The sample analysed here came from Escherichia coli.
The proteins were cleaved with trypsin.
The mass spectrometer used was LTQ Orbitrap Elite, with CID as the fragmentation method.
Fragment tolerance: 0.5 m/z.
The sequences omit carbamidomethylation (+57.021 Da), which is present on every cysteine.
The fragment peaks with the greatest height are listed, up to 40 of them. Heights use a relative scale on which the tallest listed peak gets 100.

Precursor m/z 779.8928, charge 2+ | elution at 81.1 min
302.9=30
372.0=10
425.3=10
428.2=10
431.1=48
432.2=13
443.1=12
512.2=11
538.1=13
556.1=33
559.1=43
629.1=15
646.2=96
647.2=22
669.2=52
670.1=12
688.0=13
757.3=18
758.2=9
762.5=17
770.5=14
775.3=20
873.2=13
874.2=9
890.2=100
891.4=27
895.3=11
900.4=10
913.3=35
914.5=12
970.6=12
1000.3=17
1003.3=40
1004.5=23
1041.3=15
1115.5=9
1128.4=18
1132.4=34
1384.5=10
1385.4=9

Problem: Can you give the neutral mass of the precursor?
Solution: A neutral mass of 1557.771 Da follows from (m/z − 1.00728) × 2.

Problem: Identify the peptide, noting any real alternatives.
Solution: LALEELDESQQQR
Assignment confidence: almost certain, 99%
Alternatives: none in contention

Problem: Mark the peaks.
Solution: 302.9 [y2], 431.1 [y3], 559.1 [y4], 646.2 [y5], 775.3 [y6], 890.2 [y7], 1003.3 [y8], 1132.4 [y9], 556.1 [b5], 669.2 [b6], 913.3 [b8], 1000.3 [b9], 1128.4 [b10], 1384.5 [b12], 629.1 [y5-NH3], 757.3 [y6-H2O], 873.2 [y7-NH3], 538.1 [b5-H2O], 895.3 [b8-H2O], 432.2 [y3 M+1], 647.2 [y5 M+1], 670.1 [b6 M+1], 874.2 [y7-NH3 M+1], 891.4 [y7 M+1], 914.5 [b8 M+1], 1004.5 [y8 M+1], 1385.4 [b12 M+1]